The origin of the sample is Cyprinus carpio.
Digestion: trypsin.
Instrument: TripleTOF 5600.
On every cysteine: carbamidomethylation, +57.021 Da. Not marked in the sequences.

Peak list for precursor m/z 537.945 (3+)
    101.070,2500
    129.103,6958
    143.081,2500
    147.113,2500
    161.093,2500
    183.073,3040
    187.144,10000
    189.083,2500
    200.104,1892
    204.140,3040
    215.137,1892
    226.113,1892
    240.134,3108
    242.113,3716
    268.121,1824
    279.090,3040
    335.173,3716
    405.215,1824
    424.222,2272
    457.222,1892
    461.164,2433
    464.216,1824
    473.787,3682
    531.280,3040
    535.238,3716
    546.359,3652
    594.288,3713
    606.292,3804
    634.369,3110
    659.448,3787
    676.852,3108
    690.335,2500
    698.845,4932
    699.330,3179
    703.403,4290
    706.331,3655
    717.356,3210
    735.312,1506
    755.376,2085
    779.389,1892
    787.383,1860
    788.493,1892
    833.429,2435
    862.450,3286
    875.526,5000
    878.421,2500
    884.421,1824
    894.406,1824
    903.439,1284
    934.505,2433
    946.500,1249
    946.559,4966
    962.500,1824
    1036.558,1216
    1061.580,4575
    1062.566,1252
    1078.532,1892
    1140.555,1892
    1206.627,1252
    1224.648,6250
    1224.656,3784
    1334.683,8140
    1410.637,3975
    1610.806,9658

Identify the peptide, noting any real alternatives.
STAQYDASEIKASIK (secure)

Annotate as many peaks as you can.
  101.07 imm Q
  129.10 y1-H2O
  147.11 y1
  161.09 a2
  242.11 b3-H2O
  464.22 int. TAQY
  473.79 y9++
  546.36 y5
  659.45 y6
  676.85 y12++
  788.49 y7
  875.53 y8
  946.56 y9
  1061.58 y10
  1206.63 y11-H2O
  1224.65 y11
  1334.68 y12-H2O